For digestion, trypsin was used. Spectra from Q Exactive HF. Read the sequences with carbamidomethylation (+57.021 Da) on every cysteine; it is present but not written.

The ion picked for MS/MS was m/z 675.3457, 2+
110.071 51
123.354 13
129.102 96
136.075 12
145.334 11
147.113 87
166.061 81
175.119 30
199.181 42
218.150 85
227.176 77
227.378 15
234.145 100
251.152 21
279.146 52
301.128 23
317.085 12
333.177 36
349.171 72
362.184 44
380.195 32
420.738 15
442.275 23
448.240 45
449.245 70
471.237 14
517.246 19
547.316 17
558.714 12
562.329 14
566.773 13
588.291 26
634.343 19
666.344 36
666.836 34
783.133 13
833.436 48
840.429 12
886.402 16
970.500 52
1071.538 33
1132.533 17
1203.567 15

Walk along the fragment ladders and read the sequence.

With m/z 675.3457 and charge 2+, the precursor has a neutral mass of 1348.677 Da.

Beginning at water plus a proton (19.018), read the y ions from the C-terminus:
y1 147.113: +128.095 = K
y2 218.150: +71.037 = A
y3 333.177: +115.027 = D
y5 547.316: +214.139 = a gap that may be L/I + T (this step gives no order)
y6 634.343: +87.027 = S
y8 833.436: +199.093 = a gap that may be A + Q (this step gives no order)
y9 970.500: +137.064 = H
y10 1071.538: +101.038 = T
MH+ minus the last y ion: 278.15 = a stretch of undetermined residues

Take a proton (1.007) as the start and read the b series from the N-terminus:
b1 166.061: +165.054 = H with the terminal +27.99
b2 279.146: +113.085 = L/I
b3 380.195: +101.049 = T
b4 517.246: +137.051 = H
b5 588.291: +71.045 = A
b 1132.533: +544.242 = a stretch of undetermined residues
b 1203.567: +71.034 = A
Remaining mass between the last b ion and MH+ - H2O: 128.11 = K

From b 588.291, y 634.343 and the neutral mass: 128.06 = Q

From these steps alone: [+27.9949]-HLTHAQS{214.139}DAK. I and L are not distinguished.

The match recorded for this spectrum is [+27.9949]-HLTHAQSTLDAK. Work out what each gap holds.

The gap of 214.139 is TL, calculated 214.132.
Whole peptide: calculated 1348.674 Da, measured 1348.677.

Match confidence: 85%
Matched peaks: y1-H2O+ = 129.102; y1+ = 147.113; y2+ = 218.150; b1+ = 166.061; y9+ = 970.500; b2+ = 279.146; immonium H = 110.071; y8+ = 833.436; b3-H2O+ = 362.184; y3+ = 333.177; precursor-H2O++ = 666.344; precursor-NH3++ = 666.836; y10+ = 1071.538; b3+ = 380.195; b5+ = 588.291; a2+ = 251.152; b4+ = 517.246; y6+ = 634.343; b10+ = 1132.533; y5+ = 547.316; b8-H2O+ = 886.402; b11+ = 1203.567; b10++ = 566.773